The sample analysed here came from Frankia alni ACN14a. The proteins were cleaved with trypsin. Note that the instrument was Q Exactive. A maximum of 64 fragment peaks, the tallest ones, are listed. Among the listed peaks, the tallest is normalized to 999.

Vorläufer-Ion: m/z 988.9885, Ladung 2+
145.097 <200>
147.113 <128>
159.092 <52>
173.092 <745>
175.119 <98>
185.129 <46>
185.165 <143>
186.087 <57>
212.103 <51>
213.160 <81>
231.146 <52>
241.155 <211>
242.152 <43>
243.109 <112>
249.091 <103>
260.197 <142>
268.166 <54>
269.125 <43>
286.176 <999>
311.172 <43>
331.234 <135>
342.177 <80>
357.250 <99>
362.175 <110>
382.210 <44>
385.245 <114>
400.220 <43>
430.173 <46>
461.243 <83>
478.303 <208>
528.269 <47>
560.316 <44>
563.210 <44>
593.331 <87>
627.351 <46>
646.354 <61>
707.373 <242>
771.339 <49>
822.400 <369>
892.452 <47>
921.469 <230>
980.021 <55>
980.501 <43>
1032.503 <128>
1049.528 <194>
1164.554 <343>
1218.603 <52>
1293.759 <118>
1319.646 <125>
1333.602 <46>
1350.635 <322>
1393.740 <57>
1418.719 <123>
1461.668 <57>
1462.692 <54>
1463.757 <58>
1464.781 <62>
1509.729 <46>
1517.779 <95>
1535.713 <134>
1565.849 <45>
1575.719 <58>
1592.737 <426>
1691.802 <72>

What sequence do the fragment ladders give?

The precursor at m/z 988.9885 with charge 2+ has a neutral mass of 1975.962 Da.

For the y series, read from the C-terminus and start from water plus a proton (19.018):
y1 147.113: +128.095 = K
y2 260.197: +113.084 = L/I
y3 331.234: +71.037 = A
y4 478.303: +147.069 = F
y5 593.331: +115.028 = D
y6 707.373: +114.042 = N
y7 822.400: +115.027 = D
y8 921.469: +99.069 = V
y9 1049.528: +128.059 = Q
y10 1164.554: +115.026 = D
y11 1350.635: +186.081 = W
y13 1535.713: +185.078 = a gap that fits A + N, or G + Q (order open)
y14 1592.737: +57.024 = G
y15 1691.802: +99.065 = V
Last y ion to whole peptide (MH+): 285.17 = a gap that fits V + W (order open)

b ions in order from the N-terminus, measured from a proton (1.007):
b2 173.092: +172.085 = a gap that fits A + T (order open)
b3 286.176: +113.084 = L/I
b4 385.245: +99.069 = V
b 627.351: +242.106 = a gap that fits N + Q (order open)

Together the steps give <gap 172.085>LVG<gap 185.078>WDQVDNDFALK, with each open stretch written as its mass. Leu and Ile weigh the same, so both are written L.

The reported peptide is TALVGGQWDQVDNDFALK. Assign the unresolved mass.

172.085 Da is TA, whose residues add up to 172.085.
185.078 Da is GQ, whose residues add up to 185.080.
Its calculated mass is 1975.964 Da, and the precursor gives 1975.962.

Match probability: 99%
Peaks accounted for: 145.097 (a2), 147.113 (y1), 159.092 (imm W), 173.092 (b2), 185.129 (internal-AL), 185.165 (internal-LV-CO), 186.087 (internal-GQ), 213.160 (internal-LV), 243.109 (internal-GGQ), 260.197 (y2), 268.166 (b3-H2O), 286.176 (b3), 331.234 (y3), 342.177 (internal-VGGQ), 357.250 (a4), 385.245 (b4), 430.173 (internal-QWD), 478.303 (y4), 593.331 (y5), 627.351 (b7), 707.373 (y6), 822.400 (y7), 921.469 (y8), 1032.503 (y9-NH3), 1049.528 (y9), 1164.554 (y10), 1333.602 (y11-NH3), 1350.635 (y11), 1461.668 (y12-NH3), 1535.713 (y13), 1575.719 (y14-NH3), 1592.737 (y14), 1691.802 (y15)